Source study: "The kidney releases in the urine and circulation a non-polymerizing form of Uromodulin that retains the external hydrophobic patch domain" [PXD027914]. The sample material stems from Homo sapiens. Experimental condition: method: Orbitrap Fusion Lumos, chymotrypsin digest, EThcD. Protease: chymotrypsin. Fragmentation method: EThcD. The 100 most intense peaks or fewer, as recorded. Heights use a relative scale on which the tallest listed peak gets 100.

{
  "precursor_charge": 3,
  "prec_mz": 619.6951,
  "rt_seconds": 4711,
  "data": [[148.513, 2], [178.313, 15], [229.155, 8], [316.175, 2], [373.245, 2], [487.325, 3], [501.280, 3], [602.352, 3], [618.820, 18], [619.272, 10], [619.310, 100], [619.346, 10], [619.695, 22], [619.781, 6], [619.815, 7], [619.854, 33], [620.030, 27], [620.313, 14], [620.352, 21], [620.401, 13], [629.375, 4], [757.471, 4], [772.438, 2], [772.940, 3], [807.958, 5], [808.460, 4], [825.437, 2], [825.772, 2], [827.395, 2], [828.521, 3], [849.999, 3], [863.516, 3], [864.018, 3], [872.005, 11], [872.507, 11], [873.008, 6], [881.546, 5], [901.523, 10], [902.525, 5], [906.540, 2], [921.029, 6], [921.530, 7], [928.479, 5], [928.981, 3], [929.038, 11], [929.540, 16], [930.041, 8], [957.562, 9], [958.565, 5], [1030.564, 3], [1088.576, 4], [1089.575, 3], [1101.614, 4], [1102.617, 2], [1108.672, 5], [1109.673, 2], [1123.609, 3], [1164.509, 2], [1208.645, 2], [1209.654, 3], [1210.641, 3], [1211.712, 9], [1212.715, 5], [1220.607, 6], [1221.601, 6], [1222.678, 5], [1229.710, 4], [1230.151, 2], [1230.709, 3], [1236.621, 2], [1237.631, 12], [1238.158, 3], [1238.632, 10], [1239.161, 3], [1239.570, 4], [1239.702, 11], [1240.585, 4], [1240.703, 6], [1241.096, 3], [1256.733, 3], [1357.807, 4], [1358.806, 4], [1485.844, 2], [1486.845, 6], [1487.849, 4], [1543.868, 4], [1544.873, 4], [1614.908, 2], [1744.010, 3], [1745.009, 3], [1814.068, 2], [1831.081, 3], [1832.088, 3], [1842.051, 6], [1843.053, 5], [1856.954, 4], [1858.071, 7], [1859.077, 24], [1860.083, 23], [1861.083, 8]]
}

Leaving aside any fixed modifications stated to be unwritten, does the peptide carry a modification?
No modification to report.

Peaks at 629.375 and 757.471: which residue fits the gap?
They sit 128.096 apart, and that matches lysine (K) (residue mass 128.095).

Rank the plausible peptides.
DKILDLIESGKKEGAKL
Chance of being right: 0.99

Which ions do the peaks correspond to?
619.695 -> precursor+++ | 929.540 -> precursor++ iso1 | 872.507 -> c16++ iso1 | 872.005 -> c16++ | 929.038 -> precursor++ | 957.562 -> c8 | 930.041 -> precursor++ iso2 | 1486.845 -> c13 | 873.008 -> c16++ iso2 | 807.958 -> c15++ | 958.565 -> c8 iso1 | 902.525 -> z9+H | 808.460 -> c15++ iso1 | 1229.710 -> c11 | 1358.806 -> c12 iso1 | 1357.807 -> c12 | 629.375 -> z6 | 1487.849 -> c13 iso1 | 757.471 -> z7 | 1544.873 -> c14 iso1 | 1101.614 -> c10 | 1543.868 -> c14 | 863.516 -> z16++ | 864.018 -> z16++ iso1 | 828.521 -> c7 | 1230.709 -> c11 iso1 | 501.280 -> z5 | 1030.564 -> z10 | 1256.733 -> z12 | 487.325 -> c4 | 772.940 -> c14++ iso1 | 602.352 -> c5 | 772.438 -> c14++ | 373.245 -> z4+H | 1102.617 -> c10 iso1 | 1485.844 -> z14+H | 1614.908 -> c15